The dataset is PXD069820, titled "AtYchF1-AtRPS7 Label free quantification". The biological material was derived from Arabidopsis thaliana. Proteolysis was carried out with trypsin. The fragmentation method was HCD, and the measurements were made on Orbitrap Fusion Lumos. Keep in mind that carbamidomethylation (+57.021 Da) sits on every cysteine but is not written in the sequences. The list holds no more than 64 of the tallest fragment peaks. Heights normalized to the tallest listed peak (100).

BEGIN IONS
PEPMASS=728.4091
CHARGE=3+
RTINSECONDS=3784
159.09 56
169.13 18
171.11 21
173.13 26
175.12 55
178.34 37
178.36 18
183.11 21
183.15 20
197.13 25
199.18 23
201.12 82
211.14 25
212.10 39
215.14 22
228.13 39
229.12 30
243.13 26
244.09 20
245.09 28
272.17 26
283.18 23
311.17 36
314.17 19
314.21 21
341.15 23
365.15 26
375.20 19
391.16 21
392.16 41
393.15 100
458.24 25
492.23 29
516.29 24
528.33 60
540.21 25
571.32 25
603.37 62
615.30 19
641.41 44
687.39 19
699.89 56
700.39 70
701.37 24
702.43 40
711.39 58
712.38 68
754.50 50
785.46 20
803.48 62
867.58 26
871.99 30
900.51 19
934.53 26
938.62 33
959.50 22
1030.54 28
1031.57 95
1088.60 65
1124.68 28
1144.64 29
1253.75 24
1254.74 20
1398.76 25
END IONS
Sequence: VAGFITPVPGGVGPMTVAMLLR
Probability correct: 0.99
Modified residues: none
Formula: C100H167N25O25S2
Monoisotopic mass: 2182.2006 Da
Error: +2.2 ppm
Precursor neutral mass: 2182.205 Da
Explained peaks: y1 = 175.12; y5 = 603.37; y6 = 702.43; y7 = 803.48; y8 = 934.53; y9 = 1031.57; y9++ = 516.29; y10 = 1088.60; y14 = 1398.76; y14++ = 699.89; b2 = 171.11; b3 = 228.13; b4 = 375.20; b8 = 785.46; b6-H2O = 571.32; int(PGG) = 212.10; int(VPGG) = 311.17; y14++ iso1 = 700.39